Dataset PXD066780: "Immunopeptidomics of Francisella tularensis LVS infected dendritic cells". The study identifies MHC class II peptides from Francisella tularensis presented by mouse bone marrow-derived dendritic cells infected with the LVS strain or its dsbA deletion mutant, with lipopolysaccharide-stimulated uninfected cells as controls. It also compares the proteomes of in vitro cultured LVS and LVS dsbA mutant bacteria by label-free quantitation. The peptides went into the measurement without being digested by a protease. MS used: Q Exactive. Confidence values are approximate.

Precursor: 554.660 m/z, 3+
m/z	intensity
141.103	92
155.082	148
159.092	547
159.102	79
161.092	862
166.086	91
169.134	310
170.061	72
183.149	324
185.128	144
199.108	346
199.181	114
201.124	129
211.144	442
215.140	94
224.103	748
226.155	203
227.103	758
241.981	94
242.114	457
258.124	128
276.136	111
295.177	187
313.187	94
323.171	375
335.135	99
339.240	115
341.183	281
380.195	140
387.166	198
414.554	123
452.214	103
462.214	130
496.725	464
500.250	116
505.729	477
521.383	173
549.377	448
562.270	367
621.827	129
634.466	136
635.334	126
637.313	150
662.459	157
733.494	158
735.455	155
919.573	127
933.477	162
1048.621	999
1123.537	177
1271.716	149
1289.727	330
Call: LPKPIIWAEPGSVIAA, confident, 99%
Modifications: none; Elemental formula: C80H128N18O20; Backbone bonds with an ion: 8 of 15; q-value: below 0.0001; Precursor neutral mass: 1660.958 Da; Order not shown by the fragments: L1-P2, P4-I5, W7-A8, P10-S12, V13-I14
Assignments: 161.092 [y2], 211.144 [b2], 339.240 [b3], 549.377 [b5], 662.459 [b6], 919.573 [b8], 1048.621 [b9], 1289.727 [b12], 1271.716 [b12-H2O], 183.149 [a2], 521.383 [a5], 634.466 [a6], 224.103 [internal PGS-H2O], 242.114 [internal PGS], 341.183 [internal PGSV], 387.166 [internal WAE], 500.250 [internal IWAE], 735.455 [internal PKPIIW], 159.092 [imm. W]